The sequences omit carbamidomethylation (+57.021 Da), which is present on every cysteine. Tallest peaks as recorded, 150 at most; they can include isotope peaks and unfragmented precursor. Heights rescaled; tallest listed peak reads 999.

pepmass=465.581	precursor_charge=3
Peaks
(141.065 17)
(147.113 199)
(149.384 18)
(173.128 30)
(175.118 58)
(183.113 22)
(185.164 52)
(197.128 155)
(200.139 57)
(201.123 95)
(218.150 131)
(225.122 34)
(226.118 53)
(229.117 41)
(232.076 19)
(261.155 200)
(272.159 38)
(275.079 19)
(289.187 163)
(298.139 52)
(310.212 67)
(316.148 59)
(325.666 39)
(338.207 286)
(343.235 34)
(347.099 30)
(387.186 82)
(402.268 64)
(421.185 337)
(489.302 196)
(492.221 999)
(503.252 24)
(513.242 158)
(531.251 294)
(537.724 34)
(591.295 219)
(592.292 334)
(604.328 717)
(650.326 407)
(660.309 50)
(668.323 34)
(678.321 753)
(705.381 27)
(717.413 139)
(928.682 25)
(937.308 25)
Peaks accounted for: 147.113 -> y1; 218.150 -> y2; 289.187 -> y3; 402.268 -> y4; 489.302 -> y5; 604.328 -> y6; 717.413 -> y7; 531.251 -> b5; 678.321 -> b6; 200.139 -> y2-18; 201.123 -> y2-17; 272.159 -> y3-17; 513.242 -> b5-18; 660.309 -> b6-18; 650.326 -> a6; 229.117 -> int(LD); 298.139 -> int(LDS-18); 316.148 -> int(LDS); 387.186 -> int(DSLA)
Matches:
1) ERGTSFLDSLAAK - firm
Mods: none; Chemical formula: C60H99N17O21; Theoretical neutral mass: 1393.7201 Da; Explained intensity: 54%; Cleavages seen: 8 of 12; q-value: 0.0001; Residues whose order the peaks leave open: E1-S5

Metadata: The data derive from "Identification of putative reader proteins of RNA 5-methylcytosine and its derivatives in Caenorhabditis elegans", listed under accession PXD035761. The sample is from Caenorhabditis elegans. The sample: material: whole worm lysate, RNA bait pulldown; time: gravid adult; medium: NGM plates with E. coli HB101. Proteins were subjected to digestion with trypsin. The mass spectrometer was Q Exactive. Where isotope peaks gave a fragment's charge, it was converted to its singly charged m/z.